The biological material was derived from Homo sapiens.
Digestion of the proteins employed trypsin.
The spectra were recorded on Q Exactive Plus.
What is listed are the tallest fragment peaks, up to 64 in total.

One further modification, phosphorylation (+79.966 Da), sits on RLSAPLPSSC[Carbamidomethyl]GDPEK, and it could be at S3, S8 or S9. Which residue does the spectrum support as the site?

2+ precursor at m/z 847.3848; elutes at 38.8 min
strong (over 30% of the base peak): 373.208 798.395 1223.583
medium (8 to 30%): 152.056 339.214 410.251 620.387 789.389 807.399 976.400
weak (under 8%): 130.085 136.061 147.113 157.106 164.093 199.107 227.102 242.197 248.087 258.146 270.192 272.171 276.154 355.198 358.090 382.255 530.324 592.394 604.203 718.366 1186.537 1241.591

The site is S3: RLS[Phospho]APLPSSC[Carbamidomethyl]GDPEK. S3 fits b6 at 718.366, y9 at 976.400 and y11 at 1186.537; the alternative, S8, fails to. Checked against b6 at 718.366, y9 at 976.400 and y11 at 1186.537: S3 fits, no fit for S9.

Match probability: 99%
Identified fragments:
130.085,y1-NH3
147.113,y1
199.107,int PE-CO
227.102,int PE
242.197,a2
258.146,y2-H2O
270.192,b2
276.154,y2
339.214,b3-H3PO4
355.198,y3-H2O
373.208,y3
410.251,b4-H3PO4
604.203,int PSSC[Carbamidomethyl]GD
620.387,b6-H3PO4
718.366,b6
798.395,precursor-H3PO4^2
976.400,y9
1186.537,y11
1223.583,b12-H3PO4